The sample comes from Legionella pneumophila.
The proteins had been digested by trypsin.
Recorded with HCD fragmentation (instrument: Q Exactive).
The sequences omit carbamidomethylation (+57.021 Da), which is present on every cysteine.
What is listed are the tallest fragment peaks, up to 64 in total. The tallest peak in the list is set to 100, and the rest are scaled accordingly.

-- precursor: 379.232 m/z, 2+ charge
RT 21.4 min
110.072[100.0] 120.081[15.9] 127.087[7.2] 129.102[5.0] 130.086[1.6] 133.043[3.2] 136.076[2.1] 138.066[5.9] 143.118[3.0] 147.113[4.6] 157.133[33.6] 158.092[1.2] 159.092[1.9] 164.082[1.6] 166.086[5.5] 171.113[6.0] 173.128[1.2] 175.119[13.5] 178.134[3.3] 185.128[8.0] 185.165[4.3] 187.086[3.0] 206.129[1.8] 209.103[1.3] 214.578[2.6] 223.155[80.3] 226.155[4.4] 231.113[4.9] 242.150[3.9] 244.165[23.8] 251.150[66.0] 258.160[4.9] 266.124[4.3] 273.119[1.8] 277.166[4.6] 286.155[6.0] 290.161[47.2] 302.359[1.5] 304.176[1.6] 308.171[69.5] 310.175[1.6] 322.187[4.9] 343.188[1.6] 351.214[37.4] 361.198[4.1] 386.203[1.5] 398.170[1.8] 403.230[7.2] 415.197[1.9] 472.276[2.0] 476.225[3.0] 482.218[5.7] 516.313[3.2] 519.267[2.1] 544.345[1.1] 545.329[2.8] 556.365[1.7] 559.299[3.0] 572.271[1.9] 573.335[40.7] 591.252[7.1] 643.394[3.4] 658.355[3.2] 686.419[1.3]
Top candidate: ALGILDR (probable)
Molecular formula: C33H60N10O10
Calculated monoisotopic mass: 756.4494 Da
Intensity explained: 16%
Cleavages seen: 5 of 6
Neutral mass: 756.449 Da
Residues the ladder does not order: L5-D6
Annotation: y5 = 573.335, a2 = 157.133, y1 = 175.119, b2 = 185.128, y3 = 403.230, b3 = 242.150, y4 = 516.313, y2-NH3 = 273.119, y3-NH3 = 386.203, y6 = 686.419, y1-NH3 = 158.092